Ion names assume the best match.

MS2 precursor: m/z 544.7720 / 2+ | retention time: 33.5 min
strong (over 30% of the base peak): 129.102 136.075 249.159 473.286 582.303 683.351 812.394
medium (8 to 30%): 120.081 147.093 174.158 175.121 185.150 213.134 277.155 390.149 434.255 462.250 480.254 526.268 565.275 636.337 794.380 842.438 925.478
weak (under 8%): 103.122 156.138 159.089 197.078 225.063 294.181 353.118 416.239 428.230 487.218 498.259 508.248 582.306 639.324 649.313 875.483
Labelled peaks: 136.075 -> immonium Y, 812.394 -> y6, 249.159 -> a2, 582.303 -> y4, 683.351 -> y5, 925.478 -> y7, 794.380 -> y6-H2O, 277.155 -> b2, 120.081 -> immonium F, 175.121 -> y1, 565.275 -> y4-NH3
Match: YLETPYFR
Estimated confidence: very high, 99%
Also possible: -
Chemical formula: C53H73N11O14
Calculated mass: 1087.5338 Da
Mass error: -4.0 ppm
Explained intensity: 55%
Backbone bonds with an ion: 5 of 7
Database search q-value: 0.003
Neutral mass: 1087.529 Da
Termini: one end was not made by the enzyme

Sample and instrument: The protease used was trypsin.